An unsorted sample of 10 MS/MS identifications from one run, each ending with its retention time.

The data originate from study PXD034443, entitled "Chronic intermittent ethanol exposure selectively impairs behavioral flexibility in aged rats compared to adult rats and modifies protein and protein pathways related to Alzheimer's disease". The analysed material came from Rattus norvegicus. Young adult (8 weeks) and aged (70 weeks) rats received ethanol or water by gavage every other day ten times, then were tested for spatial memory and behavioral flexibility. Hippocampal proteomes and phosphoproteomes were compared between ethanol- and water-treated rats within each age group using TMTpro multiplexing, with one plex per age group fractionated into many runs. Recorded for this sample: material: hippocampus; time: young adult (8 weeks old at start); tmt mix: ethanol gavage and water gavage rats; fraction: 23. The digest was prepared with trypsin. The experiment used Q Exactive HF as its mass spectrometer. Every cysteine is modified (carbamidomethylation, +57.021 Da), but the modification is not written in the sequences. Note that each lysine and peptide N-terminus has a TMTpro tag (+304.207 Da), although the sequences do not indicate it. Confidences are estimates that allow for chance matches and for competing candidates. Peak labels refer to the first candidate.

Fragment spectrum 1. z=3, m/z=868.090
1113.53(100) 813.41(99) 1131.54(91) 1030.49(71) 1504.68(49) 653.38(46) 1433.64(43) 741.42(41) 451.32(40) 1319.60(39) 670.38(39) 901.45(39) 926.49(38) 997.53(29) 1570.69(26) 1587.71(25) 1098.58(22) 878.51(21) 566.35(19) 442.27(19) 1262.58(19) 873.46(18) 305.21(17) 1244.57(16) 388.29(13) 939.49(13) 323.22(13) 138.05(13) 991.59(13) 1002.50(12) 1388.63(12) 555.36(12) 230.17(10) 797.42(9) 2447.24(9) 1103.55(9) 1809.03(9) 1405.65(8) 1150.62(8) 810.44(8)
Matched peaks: 1113.53 is b7-H2O, 813.41 is y4, 1131.54 is b7, 1030.49 is b6, 1504.68 is b11, 653.38 is y3, 1433.64 is b10, 741.42 is b4, 451.32 is y1, 1319.60 is b9, 670.38 is b3, 901.45 is b5, 926.49 is y5, 997.53 is y6, 1587.71 is b12-H2O, 1098.58 is y7, 566.35 is y2, 442.27 is b1, 1262.58 is b8, 873.46 is a5, 305.21 is cleaved tag, 1244.57 is b8-H2O, 1002.50 is a6, 555.36 is b2, 1103.55 is a7, 1405.65 is a10
First choice: HLDACETMGNATAICSDK 99%
Recorded at 50.3 min

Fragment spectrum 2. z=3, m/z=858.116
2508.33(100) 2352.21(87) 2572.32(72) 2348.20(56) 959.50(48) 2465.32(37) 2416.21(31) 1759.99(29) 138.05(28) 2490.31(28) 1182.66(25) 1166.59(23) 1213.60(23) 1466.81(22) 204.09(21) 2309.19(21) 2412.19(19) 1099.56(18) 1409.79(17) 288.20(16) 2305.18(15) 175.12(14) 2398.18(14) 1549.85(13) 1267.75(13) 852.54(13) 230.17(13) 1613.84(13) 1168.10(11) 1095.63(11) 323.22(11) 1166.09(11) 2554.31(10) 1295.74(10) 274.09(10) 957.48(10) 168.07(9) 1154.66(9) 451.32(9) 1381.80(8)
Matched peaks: 2572.32 is precursor, 959.50 is y8, 1182.66 is b5, 1213.60 is y11-CH4SO, 1466.81 is b8, 1099.56 is y10-CH4SO, 1409.79 is b7, 288.20 is y2, 175.12 is y1, 1549.85 is b9-CH4SO, 1267.75 is a6, 852.54 is b2, 1613.84 is b9, 1095.63 is b4, 1295.74 is b6, 1154.66 is a5, 1381.80 is a7
First choice: KDENSINGM[+15.9949]PNMTVELR 98%
Recorded at 51.8 min

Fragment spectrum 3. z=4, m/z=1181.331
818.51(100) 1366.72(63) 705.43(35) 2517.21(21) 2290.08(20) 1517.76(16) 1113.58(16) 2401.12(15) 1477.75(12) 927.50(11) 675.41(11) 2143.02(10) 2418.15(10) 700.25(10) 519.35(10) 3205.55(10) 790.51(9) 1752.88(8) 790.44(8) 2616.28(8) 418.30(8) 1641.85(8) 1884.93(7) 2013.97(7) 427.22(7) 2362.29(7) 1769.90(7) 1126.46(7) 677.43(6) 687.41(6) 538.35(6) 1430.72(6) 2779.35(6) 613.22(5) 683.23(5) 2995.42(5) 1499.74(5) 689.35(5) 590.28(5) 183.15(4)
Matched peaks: 818.51 is b4, 1366.72 is y9, 705.43 is b3, 2517.21 is y18, 2290.08 is y16, 1517.76 is b11, 1113.58 is y6, 2401.12 is y17-NH3, 1477.75 is y10-NH3, 927.50 is y5, 675.41 is y3, 2143.02 is y15, 2418.15 is y17, 519.35 is b2, 3205.55 is y24, 790.51 is a4, 1752.88 is y12-NH3, 790.44 is y4, 2616.28 is y19, 418.30 is b1, 1641.85 is y11, 1884.93 is y13, 2013.97 is y14, 427.22 is int(PITD), 1769.90 is y12, 677.43 is a3, 687.41 is b3-H2O, 538.35 is y2, 1430.72 is b10, 2779.35 is y20, 613.22 is int(PGDDNN), 2995.42 is y22, 1499.74 is b11-H2O, 689.35 is int(PITDYV), 590.28 is int(PITDY)
First choice: LTWIPGDDNNSPITDYVVQFEEDQFQPGVWHDHSK 99%
Recorded at 98.4 min

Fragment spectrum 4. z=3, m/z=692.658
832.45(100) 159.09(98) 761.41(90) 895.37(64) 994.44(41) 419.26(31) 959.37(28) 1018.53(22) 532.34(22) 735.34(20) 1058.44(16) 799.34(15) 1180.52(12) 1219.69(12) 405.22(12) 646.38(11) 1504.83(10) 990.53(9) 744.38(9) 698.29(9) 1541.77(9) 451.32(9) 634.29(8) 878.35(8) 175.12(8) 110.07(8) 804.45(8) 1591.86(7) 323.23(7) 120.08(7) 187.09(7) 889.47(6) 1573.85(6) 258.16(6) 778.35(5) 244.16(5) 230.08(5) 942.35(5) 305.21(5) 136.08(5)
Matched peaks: 832.45 is b5, 159.09 is W immonium, 761.41 is b4, 895.37 is y7-CH4SO, 994.44 is y8-CH4SO, 419.26 is b1, 959.37 is y7, 1018.53 is b6, 532.34 is b2, 735.34 is y6-CH4SO, 1058.44 is y8, 799.34 is y6, 1180.52 is y9-CH4SO, 405.22 is y3-CH4SO, 646.38 is b3, 990.53 is a6, 744.38 is b4-NH3, 698.29 is y5, 634.29 is y5-CH4SO, 175.12 is y1, 804.45 is a5, 120.08 is F immonium, 230.08 is int(ND), 942.35 is y7-NH3, 305.21 is cleaved tag
First choice: NINDAWVCTNDM[+15.9949]FR 99%
Recorded at 67.4 min

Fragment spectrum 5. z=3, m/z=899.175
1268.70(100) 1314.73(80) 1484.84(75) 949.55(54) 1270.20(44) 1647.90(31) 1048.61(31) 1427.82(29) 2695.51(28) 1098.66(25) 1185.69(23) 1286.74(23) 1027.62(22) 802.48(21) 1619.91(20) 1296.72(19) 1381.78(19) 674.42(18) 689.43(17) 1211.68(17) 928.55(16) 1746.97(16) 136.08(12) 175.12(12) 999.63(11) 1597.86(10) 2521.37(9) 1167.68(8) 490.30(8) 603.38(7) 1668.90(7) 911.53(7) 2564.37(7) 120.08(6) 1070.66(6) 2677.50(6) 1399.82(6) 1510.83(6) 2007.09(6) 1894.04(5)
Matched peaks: 1268.70 is y11, 1314.73 is b10, 1484.84 is b12, 949.55 is y8, 1647.90 is b13, 1048.61 is y9, 1427.82 is b11, 2695.51 is precursor, 1098.66 is b8, 1185.69 is b9, 1286.74 is a10, 1027.62 is b7, 802.48 is y7, 1619.91 is a13, 1296.72 is b10-H2O, 1381.78 is y12, 674.42 is y6, 689.43 is b3, 1211.68 is y10, 928.55 is b6, 1746.97 is b14, 136.08 is Y immonium, 175.12 is y1, 999.63 is a7, 1597.86 is y14, 1167.68 is b9-H2O, 490.30 is y4, 603.38 is y5, 1668.90 is y15, 911.53 is b6-NH3, 120.08 is F immonium, 1070.66 is a8, 1399.82 is a11, 1510.83 is y13, 2007.09 is y19, 1894.04 is b15
First choice: LRDPAAVASELGYVFQAITLTR 99%
Recorded at 103.0 min

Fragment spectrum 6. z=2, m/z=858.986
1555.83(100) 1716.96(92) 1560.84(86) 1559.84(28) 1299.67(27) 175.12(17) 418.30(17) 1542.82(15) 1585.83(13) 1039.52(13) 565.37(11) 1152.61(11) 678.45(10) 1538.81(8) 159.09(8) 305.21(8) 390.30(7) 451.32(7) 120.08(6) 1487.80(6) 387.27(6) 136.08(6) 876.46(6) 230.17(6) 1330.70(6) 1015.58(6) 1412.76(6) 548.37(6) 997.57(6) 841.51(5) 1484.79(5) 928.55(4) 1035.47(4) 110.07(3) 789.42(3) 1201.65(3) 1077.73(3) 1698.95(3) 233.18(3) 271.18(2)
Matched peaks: 1716.96 is precursor, 1299.67 is y10, 175.12 is y1, 418.30 is b1, 1039.52 is y8, 565.37 is b2, 1152.61 is y9, 678.45 is b3, 159.09 is W immonium, 305.21 is cleaved tag, 390.30 is a1, 120.08 is F immonium, 387.27 is y3, 136.08 is Y immonium, 876.46 is y7, 1330.70 is b8, 1015.58 is b6, 997.57 is b6-H2O, 841.51 is b4, 928.55 is b5, 789.42 is y6, 1201.65 is b7, 271.18 is y2-NH3
First choice: LFIYSSWEVLR 99%
Recorded at 96.5 min

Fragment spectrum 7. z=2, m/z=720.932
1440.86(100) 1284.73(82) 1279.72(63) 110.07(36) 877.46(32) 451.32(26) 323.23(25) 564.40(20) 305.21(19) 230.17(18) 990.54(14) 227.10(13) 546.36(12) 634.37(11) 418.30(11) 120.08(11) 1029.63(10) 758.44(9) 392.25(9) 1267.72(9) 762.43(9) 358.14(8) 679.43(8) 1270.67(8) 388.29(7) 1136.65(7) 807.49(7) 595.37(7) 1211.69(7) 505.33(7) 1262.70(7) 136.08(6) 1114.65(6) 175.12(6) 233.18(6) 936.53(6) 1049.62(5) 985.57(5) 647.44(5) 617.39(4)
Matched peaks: 1440.86 is precursor, 877.46 is b5, 451.32 is y1, 564.40 is y2, 305.21 is cleaved tag, 990.54 is b6, 634.37 is b3, 392.25 is b1, 762.43 is b4, 679.43 is y3, 807.49 is y4, 505.33 is b2, 936.53 is y5, 1049.62 is y6
First choice: SLEQDLK 99%
Recorded at 53.7 min

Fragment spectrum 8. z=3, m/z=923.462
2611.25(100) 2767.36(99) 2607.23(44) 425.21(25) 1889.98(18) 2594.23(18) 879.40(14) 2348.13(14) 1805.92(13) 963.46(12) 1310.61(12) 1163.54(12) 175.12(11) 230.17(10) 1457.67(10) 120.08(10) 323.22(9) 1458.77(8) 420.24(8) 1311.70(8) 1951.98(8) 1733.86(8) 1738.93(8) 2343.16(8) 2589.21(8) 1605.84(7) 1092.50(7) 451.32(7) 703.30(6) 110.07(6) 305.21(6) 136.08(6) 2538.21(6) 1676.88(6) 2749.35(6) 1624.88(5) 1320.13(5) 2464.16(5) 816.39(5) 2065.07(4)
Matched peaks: 425.21 is y3, 1889.98 is y12, 879.40 is b5, 1805.92 is b10, 963.46 is y7, 1310.61 is y10, 1163.54 is y9, 175.12 is y1, 1457.67 is y11, 120.08 is F immonium, 1458.77 is b7, 420.24 is b1, 1311.70 is b6, 1605.84 is b8, 1092.50 is y8, 703.30 is y5, 305.21 is cleaved tag, 136.08 is Y immonium, 1676.88 is b9, 816.39 is y6
First choice: DSEQDKFFAEFLYDYSR 99%
Recorded at 90.7 min

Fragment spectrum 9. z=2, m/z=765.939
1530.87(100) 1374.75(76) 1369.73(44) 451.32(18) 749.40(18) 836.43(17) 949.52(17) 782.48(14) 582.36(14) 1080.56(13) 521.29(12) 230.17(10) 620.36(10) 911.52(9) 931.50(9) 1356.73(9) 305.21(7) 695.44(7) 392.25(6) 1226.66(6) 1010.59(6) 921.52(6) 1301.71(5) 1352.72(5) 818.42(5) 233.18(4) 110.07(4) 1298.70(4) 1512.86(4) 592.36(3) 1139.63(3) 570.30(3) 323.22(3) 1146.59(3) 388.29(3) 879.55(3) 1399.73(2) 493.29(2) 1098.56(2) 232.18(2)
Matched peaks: 1530.87 is precursor, 451.32 is y1, 749.40 is b4, 836.43 is b5, 949.52 is b6, 782.48 is y4, 582.36 is y2, 1080.56 is b7, 521.29 is b2, 620.36 is b3, 911.52 is y5, 931.50 is b6-H2O, 305.21 is cleaved tag, 695.44 is y3, 392.25 is b1, 1010.59 is y6, 921.52 is a6, 818.42 is b5-H2O, 592.36 is a3, 1139.63 is y7, 493.29 is a2
First choice: SEVESLMK 99%
Recorded at 59.8 min

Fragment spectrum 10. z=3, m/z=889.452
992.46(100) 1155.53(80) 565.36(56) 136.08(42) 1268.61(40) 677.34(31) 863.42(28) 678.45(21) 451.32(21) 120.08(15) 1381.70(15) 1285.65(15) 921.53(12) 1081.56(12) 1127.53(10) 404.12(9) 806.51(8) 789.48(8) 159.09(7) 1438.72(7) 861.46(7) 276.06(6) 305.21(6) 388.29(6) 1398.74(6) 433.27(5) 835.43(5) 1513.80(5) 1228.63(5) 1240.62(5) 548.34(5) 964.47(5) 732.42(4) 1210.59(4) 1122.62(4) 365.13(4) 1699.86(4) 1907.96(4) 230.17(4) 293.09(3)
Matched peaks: 992.46 is b5, 1155.53 is b6, 565.36 is y2, 136.08 is Y immonium, 1268.61 is b7, 677.34 is b3, 863.42 is b4, 678.45 is y3, 451.32 is y1, 120.08 is F immonium, 1381.70 is b8, 1285.65 is y8, 921.53 is y5, 1081.56 is y6, 1127.53 is a6, 404.12 is int(CDQ), 806.51 is y4, 789.48 is y4-NH3, 159.09 is W immonium, 1438.72 is b9, 276.06 is int(CD), 305.21 is cleaved tag, 1398.74 is y9, 433.27 is b1, 835.43 is a4, 1228.63 is y7, 1240.62 is a7, 548.34 is y2-NH3, 964.47 is a5, 365.13 is int(GFC)
First choice: QEDWEYIIGFCDQINK 99%
Recorded at 94.3 min